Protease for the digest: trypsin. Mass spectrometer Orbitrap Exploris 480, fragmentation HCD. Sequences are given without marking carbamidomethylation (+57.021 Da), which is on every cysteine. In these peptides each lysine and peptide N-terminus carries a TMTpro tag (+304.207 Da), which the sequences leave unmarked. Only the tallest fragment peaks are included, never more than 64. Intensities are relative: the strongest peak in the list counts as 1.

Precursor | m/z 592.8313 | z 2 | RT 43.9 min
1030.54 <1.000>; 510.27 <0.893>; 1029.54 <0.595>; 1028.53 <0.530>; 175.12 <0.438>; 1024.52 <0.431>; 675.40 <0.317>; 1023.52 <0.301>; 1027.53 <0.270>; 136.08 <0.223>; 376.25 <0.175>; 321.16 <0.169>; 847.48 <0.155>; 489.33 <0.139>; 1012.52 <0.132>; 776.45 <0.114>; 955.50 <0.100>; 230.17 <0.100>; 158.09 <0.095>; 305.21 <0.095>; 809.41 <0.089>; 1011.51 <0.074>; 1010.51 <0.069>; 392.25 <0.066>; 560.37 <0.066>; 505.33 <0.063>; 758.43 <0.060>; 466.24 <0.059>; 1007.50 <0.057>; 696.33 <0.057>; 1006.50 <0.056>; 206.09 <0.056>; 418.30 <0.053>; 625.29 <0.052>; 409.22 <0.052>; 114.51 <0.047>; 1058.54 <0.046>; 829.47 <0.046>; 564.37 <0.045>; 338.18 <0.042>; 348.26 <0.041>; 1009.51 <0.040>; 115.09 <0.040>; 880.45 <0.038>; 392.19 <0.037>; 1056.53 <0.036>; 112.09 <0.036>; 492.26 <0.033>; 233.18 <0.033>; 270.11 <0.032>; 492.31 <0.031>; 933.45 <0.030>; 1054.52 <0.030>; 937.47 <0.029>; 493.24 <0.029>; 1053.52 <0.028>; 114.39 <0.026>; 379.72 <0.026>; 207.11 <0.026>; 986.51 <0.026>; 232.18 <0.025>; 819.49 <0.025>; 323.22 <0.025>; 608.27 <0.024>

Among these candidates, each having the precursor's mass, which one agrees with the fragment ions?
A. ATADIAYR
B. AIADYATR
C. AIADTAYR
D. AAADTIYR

C

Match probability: 0.99
Annotation:
* 112.09 = R-NH3 immonium
* 136.08 = Y immonium
* 158.09 = y1-NH3
* 175.12 = y1
* 305.21 = whole tag
* 321.16 = y2-NH3
* 338.18 = y2
* 348.26 = a1
* 376.25 = b1
* 392.19 = y3-NH3
* 409.22 = y3
* 489.33 = b2
* 492.26 = y4-H2O
* 493.24 = y4-NH3
* 510.27 = y4
* 560.37 = b3
* 608.27 = y5-NH3
* 625.29 = y5
* 675.40 = b4
* 696.33 = y6
* 758.43 = b5-H2O
* 776.45 = b5
* 809.41 = y7
* 819.49 = a6
* 829.47 = b6-H2O
* 847.48 = b6